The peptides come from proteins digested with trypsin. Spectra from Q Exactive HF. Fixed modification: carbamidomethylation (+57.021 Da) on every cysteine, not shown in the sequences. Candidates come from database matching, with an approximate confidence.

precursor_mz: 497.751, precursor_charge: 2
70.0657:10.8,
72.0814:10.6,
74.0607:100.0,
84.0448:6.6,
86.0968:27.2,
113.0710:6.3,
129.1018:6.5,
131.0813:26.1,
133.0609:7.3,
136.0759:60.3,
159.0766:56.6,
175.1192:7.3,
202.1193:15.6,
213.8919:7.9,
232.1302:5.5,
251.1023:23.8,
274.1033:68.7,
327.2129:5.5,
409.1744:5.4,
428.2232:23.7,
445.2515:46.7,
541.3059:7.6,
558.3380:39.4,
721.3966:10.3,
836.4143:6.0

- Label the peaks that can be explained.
  133.0609 [y1], 232.1302 [y2], 445.2515 [y4], 558.3380 [y5], 721.3966 [y6], 836.4143 [y7], 159.0766 [b2], 274.1033 [b3], 428.2232 [y4-NH3], 541.3059 [y5-NH3], 74.0607 [a1], 131.0813 [a2], 327.2129 [internal-LGR], 72.0814 [immonium V], 86.0968 [immonium L/I], 136.0759 [immonium Y]

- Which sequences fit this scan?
  TGDYLGRVN
Reliability: 0.99

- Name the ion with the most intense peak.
  The peak at m/z 74.0607 is the ion a1, which here means the first residue (T), charge 1+, minus CO.